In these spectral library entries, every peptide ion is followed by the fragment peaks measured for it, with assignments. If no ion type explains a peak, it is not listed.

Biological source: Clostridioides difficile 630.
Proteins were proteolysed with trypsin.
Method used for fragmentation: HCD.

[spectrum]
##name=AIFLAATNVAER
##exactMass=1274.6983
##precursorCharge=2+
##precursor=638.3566
Product m/z	RA	Ion
120.081	0.61	imm F
157.134	0.40	a2
175.119	0.08	y1
185.129	0.50	b2
233.165	0.15	int IF-28
261.158	0.29	int IF
332.197	0.45	b3
403.233	0.07	int FLAA
588.317	0.11	y5
689.360	0.32	y6
760.391	0.60	y7
831.429	1.00	y8
944.517	0.30	y9
1091.572	0.09	y10
How sure: 99%

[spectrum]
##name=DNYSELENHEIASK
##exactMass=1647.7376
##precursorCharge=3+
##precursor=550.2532
Product m/z	RA	Ion
102.056	0.12	imm E
110.071	0.12	imm H
129.102	0.65	y1-18
130.086	0.48	y1-17
136.076	1.00	imm Y
147.113	0.69	y1
201.124	0.12	y4-17^2
202.083	0.21	a2
213.050	0.57	b2-17
230.077	0.63	b2
234.144	0.42	y2
305.182	0.24	y3
520.774	0.24	y9^2
576.788	0.15	y10-17^2
585.296	0.13	y10^2
628.809	0.45	y11^2
629.312	0.46	y11^2 isotope
710.335	0.17	y12^2
758.855	0.15	y13-17^2
798.400	0.13	y7
927.448	0.17	y8
How sure: 99%